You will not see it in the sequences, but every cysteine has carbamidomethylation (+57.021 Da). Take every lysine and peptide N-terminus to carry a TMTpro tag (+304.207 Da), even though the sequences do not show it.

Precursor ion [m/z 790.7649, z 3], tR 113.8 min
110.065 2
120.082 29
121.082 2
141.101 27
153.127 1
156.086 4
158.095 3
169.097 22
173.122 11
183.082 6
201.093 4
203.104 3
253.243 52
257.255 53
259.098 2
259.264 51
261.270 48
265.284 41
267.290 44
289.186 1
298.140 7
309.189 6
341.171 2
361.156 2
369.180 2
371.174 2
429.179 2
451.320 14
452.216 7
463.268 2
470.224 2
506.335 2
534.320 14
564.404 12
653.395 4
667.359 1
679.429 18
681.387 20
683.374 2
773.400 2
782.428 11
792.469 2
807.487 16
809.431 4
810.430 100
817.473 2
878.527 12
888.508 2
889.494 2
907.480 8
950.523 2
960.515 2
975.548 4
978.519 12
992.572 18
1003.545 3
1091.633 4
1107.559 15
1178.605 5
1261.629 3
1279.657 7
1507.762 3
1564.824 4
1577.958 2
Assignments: y1 +K at 451.32, y2 +L at 564.40, y3 +D at 679.43, y4 +Q at 807.49, y5 +A at 878.53, y6 +N at 992.57, y7 +V at 1091.63, b3 +TGA at 534.32, b4 +F at 681.39, b5 +E at 810.43, b6 +P at 907.48, b7 +A at 978.52, b8 +E at 1107.56, b9 +A at 1178.61, b10 +T at 1279.66, y6-17 at 975.55, b7-18 at 960.52, b10-18 at 1261.63, a4 at 653.40, a7 at 950.52, int. PA-28 at 141.10, int. PA at 169.10, int. EPA at 298.14, int. PAEAT at 470.22, imm. F at 120.08
Leading candidate: TGAFEPAEATVNAQDLK - 99%
Modifications: only the fixed ones
Chemical formula: C92[13C]14H170N22[15N]4O34
Calculated mass: 2369.2724 Da
Order not fixed by the main ion series: T1-A3

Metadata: The sample analysed here came from Cricetulus griseus. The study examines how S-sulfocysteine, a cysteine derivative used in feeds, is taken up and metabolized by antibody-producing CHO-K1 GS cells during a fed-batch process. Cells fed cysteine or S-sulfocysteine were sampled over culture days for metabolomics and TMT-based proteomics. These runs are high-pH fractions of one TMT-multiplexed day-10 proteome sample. Recorded for this sample: run type: fraction series; strain: CHO-K1 GS; material: cells; extract: tryptic peptides, high pH reversed-phase fraction; fraction: fraction 2. Digestion was done with trypsin. The spectra were recorded on timsTOF Pro.